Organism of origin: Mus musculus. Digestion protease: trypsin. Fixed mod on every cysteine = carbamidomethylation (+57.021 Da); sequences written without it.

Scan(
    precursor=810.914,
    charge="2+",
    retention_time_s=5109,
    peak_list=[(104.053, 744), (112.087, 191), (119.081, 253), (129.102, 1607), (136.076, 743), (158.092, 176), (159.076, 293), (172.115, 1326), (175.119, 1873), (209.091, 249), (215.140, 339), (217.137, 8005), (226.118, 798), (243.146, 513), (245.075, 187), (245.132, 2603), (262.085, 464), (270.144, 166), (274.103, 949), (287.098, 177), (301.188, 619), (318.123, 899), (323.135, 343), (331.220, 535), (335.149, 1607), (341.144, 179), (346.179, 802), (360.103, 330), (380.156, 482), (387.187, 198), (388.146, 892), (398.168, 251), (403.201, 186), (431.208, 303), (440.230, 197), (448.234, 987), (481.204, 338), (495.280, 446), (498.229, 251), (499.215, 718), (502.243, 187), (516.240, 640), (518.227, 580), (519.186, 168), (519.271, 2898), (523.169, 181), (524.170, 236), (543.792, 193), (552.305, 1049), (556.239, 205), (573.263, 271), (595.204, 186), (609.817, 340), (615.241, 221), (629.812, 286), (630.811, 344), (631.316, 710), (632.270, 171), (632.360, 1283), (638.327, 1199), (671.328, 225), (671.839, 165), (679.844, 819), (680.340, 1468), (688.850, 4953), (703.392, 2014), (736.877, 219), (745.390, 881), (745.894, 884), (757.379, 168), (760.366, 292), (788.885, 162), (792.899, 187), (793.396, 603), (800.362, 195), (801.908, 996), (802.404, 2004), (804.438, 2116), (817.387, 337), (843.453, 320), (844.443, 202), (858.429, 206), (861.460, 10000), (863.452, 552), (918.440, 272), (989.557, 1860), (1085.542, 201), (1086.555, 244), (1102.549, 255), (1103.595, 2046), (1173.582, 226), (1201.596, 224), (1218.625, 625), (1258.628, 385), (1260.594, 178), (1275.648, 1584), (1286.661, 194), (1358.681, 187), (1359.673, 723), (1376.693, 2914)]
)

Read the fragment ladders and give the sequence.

The precursor at m/z 810.914 with charge 2+ has a neutral mass of 1619.813 Da.

From a start of water plus a proton (19.018), the y ions read from the C-terminal end:
y1 175.119: +156.101 = R
y2 335.149: +160.030 = C(+57.02)
y3 448.234: +113.085 = L/I
y4 519.271: +71.037 = A
y5 632.360: +113.089 = L/I
y6 703.392: +71.032 = A
y7 804.438: +101.046 = T
y8 861.460: +57.022 = G
y9 989.557: +128.097 = K
y10 1103.595: +114.038 = N
y11 1218.625: +115.030 = D
y12 1275.648: +57.023 = G
y13 1376.693: +101.045 = T
Interval from the last y ion to the full peptide (MH+): 244.13 = a gap consistent with F + P, or L/I + M

The b-ion series, read from the N-terminus, with a start of 1.007 (one proton):
b2 245.132: +244.125 = a gap consistent with F + P, or L/I + M
b3 346.179: +101.047 = T
b4 403.201: +57.022 = G
b5 518.227: +115.026 = D
b6 632.270: +114.043 = N
b7 760.366: +128.096 = K
b8 817.387: +57.021 = G
b9 918.440: +101.053 = T
b11 1102.549: +184.109 = a gap consistent with A + L/I
b12 1173.582: +71.033 = A
Interval from the last b ion to the full peptide (MH+ less H2O): 429.23 = an unassigned stretch

Reading, N- to C-terminus: [gap 244.125]TGDNKGTALALCR (unresolved stretches are given as masses). Each L may be isoleucine.

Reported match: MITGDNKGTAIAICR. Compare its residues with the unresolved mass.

MI accounts for the 244.125 gap (calc. 244.125).
Peptide mass: 1619.812 Da (calculated).

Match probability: 99%
Peak labels:
  104.053 imm. M
  112.087 imm. R-NH3
  158.092 y1-NH3
  159.076 internal-TG
  175.119 y1
  215.140 internal-IT
  217.137 a2
  243.146 internal-NK
  245.132 b2
  274.103 internal-TGD
  287.098 internal-GDN
  318.123 y2-NH3
  335.149 y2
  346.179 b3
  387.187 internal-ITGD
  388.146 internal-TGDN
  403.201 b4
  431.208 y3-NH3
  448.234 y3
  495.280 y9++
  502.243 y4-NH3
  518.227 b5
  519.271 y4
  543.792 y10-NH3++
  552.305 y10++
  609.817 y11++
  615.241 b6-NH3
  629.812 y12-NH3++
  632.270 b6
  632.360 y5
  638.327 y12++
  679.844 y13-H2O++
  680.340 y13-NH3++
  688.850 y13++
  703.392 y6
  736.877 y14-NH3++
  745.390 y14++
  745.894 y14++ iso1
  760.366 b7
  800.362 b8-NH3
  801.908 parent-H2O++
  802.404 parent-NH3++
  804.438 y7
  817.387 b8
  843.453 y8-H2O
  861.460 y8
  918.440 b9
  989.557 y9
  1102.549 b11
  1103.595 y10
  1173.582 b12
  1201.596 y11-NH3
  1218.625 y11
  1258.628 y12-NH3
  1275.648 y12
  1358.681 y13-H2O
  1359.673 y13-NH3
  1376.693 y13